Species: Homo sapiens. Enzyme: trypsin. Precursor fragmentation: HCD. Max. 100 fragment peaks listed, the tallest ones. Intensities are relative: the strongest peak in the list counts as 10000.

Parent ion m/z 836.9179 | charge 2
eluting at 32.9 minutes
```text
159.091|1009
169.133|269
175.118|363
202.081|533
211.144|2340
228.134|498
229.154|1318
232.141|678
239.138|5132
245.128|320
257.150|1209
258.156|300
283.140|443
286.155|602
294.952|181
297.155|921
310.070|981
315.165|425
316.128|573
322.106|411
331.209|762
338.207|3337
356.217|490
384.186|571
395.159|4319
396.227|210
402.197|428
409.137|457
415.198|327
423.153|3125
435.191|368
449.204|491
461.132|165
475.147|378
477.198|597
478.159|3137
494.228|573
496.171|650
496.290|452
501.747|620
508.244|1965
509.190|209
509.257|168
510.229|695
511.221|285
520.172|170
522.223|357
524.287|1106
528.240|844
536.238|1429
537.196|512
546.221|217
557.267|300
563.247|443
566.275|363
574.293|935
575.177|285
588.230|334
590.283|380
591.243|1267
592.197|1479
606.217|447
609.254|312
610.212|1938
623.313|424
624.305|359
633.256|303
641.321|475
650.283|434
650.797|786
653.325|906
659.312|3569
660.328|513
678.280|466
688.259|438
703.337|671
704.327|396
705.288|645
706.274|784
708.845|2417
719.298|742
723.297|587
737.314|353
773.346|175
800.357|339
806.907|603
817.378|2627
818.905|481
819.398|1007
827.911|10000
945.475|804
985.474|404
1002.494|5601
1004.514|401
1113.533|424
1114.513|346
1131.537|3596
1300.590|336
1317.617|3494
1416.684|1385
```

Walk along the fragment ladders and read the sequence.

Taking the precursor at m/z 836.9179 with its charge of 2+, we get a neutral mass of 1671.821 Da.

From a start of water plus a proton (19.018), the y ions read from the C-terminal end:
y1 175.118: +156.100 = R
y2 232.141: +57.023 = G
y3 331.209: +99.068 = V
y5 574.293: +243.084 = a gap consistent with D + Q, or E + N, or G + W
y6 703.337: +129.044 = E
y7 817.378: +114.041 = N
y8 945.475: +128.097 = K
y9 1002.494: +57.019 = G
y10 1131.537: +129.043 = E
y11 1317.617: +186.080 = W
y12 1416.684: +99.067 = V
From the last y ion up to MH+: 256.14 = a gap consistent with K + Q

b series, reading in from the N-terminus, initial value a proton (1.007):
b2 257.150: +256.143 = a gap consistent with K + Q
b3 356.217: +99.067 = V

These steps get as far as [gap 256.143]VWEGKNE[gap 243.084]VGR, leaving the gaps open.

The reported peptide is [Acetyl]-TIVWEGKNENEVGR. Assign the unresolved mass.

The gap of 256.143 is [Acetyl]-TI, calculated 256.142.
The gap of 243.084 is NE, calculated 243.086.
Calculated mass 1671.822 Da; observed 1671.821 Da.

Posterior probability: 99%
Peak assignments: 159.091 = Imm-W, 175.118 = y(1), 229.154 = a(2), 232.141 = y(2), 239.138 = b(2)-H2O, 257.150 = b(2), 286.155 = int(VW), 297.155 = int(EGK-H2O), 315.165 = int(EGK), 316.128 = int(WE), 331.209 = y(3), 338.207 = b(3)-H2O, 356.217 = b(3), 415.198 = int(VWE), 501.747 = y(9)^2, 524.287 = b(4)-H2O, 557.267 = y(5)-NH3, 566.275 = y(10)^2, 574.293 = y(5), 650.797 = y(11)-NH3^2, 653.325 = b(5)-H2O, 659.312 = y(11)^2, 703.337 = y(6), 708.845 = y(12)^2, 800.357 = y(7)-NH3, 817.378 = y(7), 827.911 = p-H2O^2, 945.475 = y(8), 985.474 = y(9)-NH3, 1002.494 = y(9), 1113.533 = y(10)-H2O, 1114.513 = y(10)-NH3, 1131.537 = y(10), 1300.590 = y(11)-NH3, 1317.617 = y(11), 1416.684 = y(12)